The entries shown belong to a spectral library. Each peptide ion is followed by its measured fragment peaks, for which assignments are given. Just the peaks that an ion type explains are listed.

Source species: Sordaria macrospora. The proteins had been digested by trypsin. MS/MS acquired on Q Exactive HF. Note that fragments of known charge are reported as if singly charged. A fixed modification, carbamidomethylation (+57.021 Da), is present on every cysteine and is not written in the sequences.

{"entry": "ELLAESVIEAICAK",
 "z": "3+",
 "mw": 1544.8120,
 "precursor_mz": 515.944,
 "peakList": [[129.103, 11, "y_1-H2O"], [130.087, 7, "y_1-NH3"], [133.043, 12, "C(cam) immonium"], [147.113, 14, "y_1"], [157.134, 11, "LA-CO internal"], [159.113, 5, "SV-CO internal"], [173.092, 3, "AE-CO internal"], [183.077, 2, "AE-H2O internal"], [185.129, 15, "LA internal"], [185.165, 7, "VI-CO internal"], [187.108, 5, "SV internal"], [199.071, 3, "ES-H2O internal"], [200.139, 3, "y_2-H2O"], [201.087, 21, "AE internal"], [201.120, 4, "y_2-NH3"], [204.081, 5, "CA-CO internal"], [213.160, 3, "VI internal"], [215.140, 35, "a_2"], [217.082, 4, "ES internal"], [218.150, 17, "y_2"], [225.124, 9, "b_2-H2O"], [227.176, 5, "LL internal"], [232.075, 7, "CA internal"], [243.134, 35, "b_2"], [246.134, 3, "y_4 2+"], [270.109, 15, "AES-H2O internal"], [288.119, 7, "AES internal"], [314.171, 25, "LAE internal"], [338.208, 30, "b_3-H2O"], [345.159, 10, "AIC internal"], [356.219, 10, "b_3"], [378.181, 69, "y_3"], [401.206, 5, "LAES internal"], [409.246, 20, "b_4-H2O"], [427.255, 11, "b_4"], [474.205, 4, "EAIC internal"], [491.265, 39, "y_4"], [538.290, 7, "b_5-H2O"], [556.297, 5, "b_5"], [562.302, 80, "y_5"], [625.322, 13, "b_6-H2O"], [643.329, 6, "b_6"], [673.333, 22, "y_6-H2O"], [691.345, 100, "y_6"], [724.393, 5, "b_7-H2O"], [742.397, 3, "b_7"], [804.432, 37, "y_7"], [990.526, 4, "y_9"]]}
Probability correct: 99%

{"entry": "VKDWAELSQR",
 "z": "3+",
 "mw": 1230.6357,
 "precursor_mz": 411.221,
 "peakList": [[86.097, 61, "L/I immonium"], [101.072, 2, "Q immonium"], [102.056, 23, "E immonium"], [112.087, 2, "R-NH3 immonium"], [158.092, 8, "y_1-NH3"], [159.092, 12, "W immonium"], [173.093, 2, "AE-CO internal"], [173.129, 81, "LS-CO internal"], [175.120, 49, "y_1"], [183.113, 1, "LS-H2O internal"], [195.609, 2, "y_3 2+"], [201.087, 2, "AE internal"], [201.124, 12, "LS internal"], [216.098, 8, "SQ internal"], [228.171, 3, "b_2"], [244.129, 3, "KD internal"], [252.151, 3, "y_4 2+"], [274.120, 6, "DW-CO internal"], [286.151, 6, "y_2-NH3"], [302.114, 8, "DW internal"], [303.177, 13, "y_2"], [343.202, 3, "b_3"], [372.199, 2, "y_3-H2O"], [373.149, 7, "DWA internal"], [390.210, 100, "y_3"], [430.210, 2, "KDW internal"], [501.243, 3, "KDWA internal"], [503.295, 60, "y_4"], [566.791, 2, "y_9 2+"], [572.318, 9, "a_5"], [600.316, 5, "b_5"], [614.326, 16, "y_5-H2O"], [632.336, 26, "y_5"], [685.360, 2, "y_6-H2O"], [703.372, 3, "y_6"], [729.351, 5, "b_6"]]}
Probability correct: 99%

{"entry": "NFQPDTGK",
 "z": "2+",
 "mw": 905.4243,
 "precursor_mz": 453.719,
 "peakList": [[70.066, 9, "P immonium"], [74.061, 8, "T immonium"], [84.045, 18, "Q-NH3 immonium"], [84.082, 14, "K-NH3 immonium"], [87.056, 8, "a_1"], [88.040, 61, "D immonium"], [101.072, 38, "Q immonium"], [120.081, 50, "F immonium"], [129.103, 26, "y_1-H2O"], [130.087, 8, "y_1-NH3"], [147.113, 15, "y_1"], [186.124, 3, "y_2-H2O"], [204.135, 12, "y_2"], [213.087, 6, "PD internal"], [234.124, 93, "a_2"], [244.106, 1, "b_2-H2O"], [245.093, 10, "b_2-NH3"], [262.119, 26, "b_2"], [276.134, 10, "FQ internal"], [314.164, 2, "y_6-H2O 2+"], [371.156, 6, "PDTG internal"], [373.150, 8, "b_3-NH3"], [390.176, 15, "b_3"], [403.186, 6, "y_4-NH3"], [420.211, 9, "y_4"], [499.259, 10, "y_5-H2O"], [517.263, 100, "y_5"], [627.311, 19, "y_6-H2O"], [628.296, 46, "y_6-NH3"], [645.317, 3, "y_6"], [792.379, 1, "y_7"]]}
Probability correct: 99%

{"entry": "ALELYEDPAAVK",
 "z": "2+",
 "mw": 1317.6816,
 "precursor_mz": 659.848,
 "peakList": [[102.056, 8, "E immonium"], [129.103, 14, "y_1-H2O"], [130.087, 7, "y_1-NH3"], [136.076, 38, "Y immonium"], [141.103, 4, "PA-CO internal"], [147.113, 17, "y_1"], [157.134, 99, "a_2"], [169.097, 7, "PA internal"], [171.113, 4, "AV internal"], [185.129, 100, "b_2"], [215.140, 32, "LE-CO internal"], [225.123, 4, "LE-H2O internal"], [240.135, 14, "PAA internal"], [243.135, 20, "LE internal"], [246.182, 11, "y_2"], [249.160, 5, "LY-CO internal"], [277.156, 5, "LY internal"], [293.114, 7, "YE internal"], [314.172, 63, "b_3"], [317.219, 11, "y_3"], [339.203, 14, "PAAV internal"], [356.219, 6, "LEL internal"], [388.188, 5, "ELY-H2O internal"], [406.198, 4, "ELY internal"], [408.140, 7, "YED internal"], [427.257, 7, "b_4"], [485.310, 95, "y_5"], [600.338, 22, "y_6"], [711.374, 4, "y_7-H2O"], [729.380, 34, "y_7"], [892.443, 63, "y_8"], [1005.528, 27, "y_9"], [1116.554, 4, "y_10-H2O"], [1134.567, 15, "y_10"]]}
Probability correct: 99%

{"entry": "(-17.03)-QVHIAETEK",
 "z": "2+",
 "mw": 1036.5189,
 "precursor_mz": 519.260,
 "peakList": [[72.082, 17, "V immonium"], [74.061, 4, "T immonium"], [84.045, 7, "a_1"], [84.082, 25, "K-NH3 immonium"], [86.097, 58, "L/I immonium"], [101.072, 5, "Q immonium"], [102.056, 13, "E immonium"], [110.072, 54, "H immonium"], [129.103, 37, "y_1-H2O"], [130.087, 28, "y_1-NH3"], [147.113, 44, "y_1"], [183.113, 11, "a_2"], [211.108, 5, "b_2"], [258.145, 10, "y_2-H2O"], [276.156, 9, "y_2"], [320.172, 20, "a_3"], [322.190, 4, "HIA internal"], [348.167, 100, "b_3"], [433.257, 22, "a_4"], [461.253, 28, "b_4"], [488.234, 4, "y_4-H2O"], [506.247, 5, "y_4"], [532.289, 15, "b_5"], [577.284, 47, "y_5"], [661.331, 16, "b_6"], [690.370, 27, "y_6"], [744.370, 6, "b_7-H2O"], [762.381, 5, "b_7"], [827.428, 39, "y_7"], [1037.525, 62, "parent"]]}
Probability correct: 90%

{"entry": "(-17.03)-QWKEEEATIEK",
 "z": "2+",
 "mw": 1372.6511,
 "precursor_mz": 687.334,
 "peakList": [[102.056, 9, "E immonium"], [129.103, 100, "y_1-H2O"], [130.087, 18, "y_1-NH3"], [147.113, 34, "y_1"], [258.145, 33, "y_2-H2O"], [270.125, 7, "a_2"], [276.156, 27, "y_2"], [389.241, 12, "y_3"], [426.210, 5, "b_3"], [490.288, 9, "y_4"], [527.263, 4, "a_4"], [537.245, 15, "b_4-H2O"], [555.259, 25, "b_4"], [561.325, 14, "y_5"], [656.310, 4, "a_5"], [684.301, 8, "b_5"], [690.369, 13, "y_6"], [801.401, 5, "y_7-H2O"], [819.411, 26, "y_7"], [930.447, 9, "y_8-H2O"], [948.453, 30, "y_8"], [967.420, 11, "b_8-H2O"], [1059.529, 4, "y_9-NH3"], [1076.550, 21, "y_9"]]}
Probability correct: 99%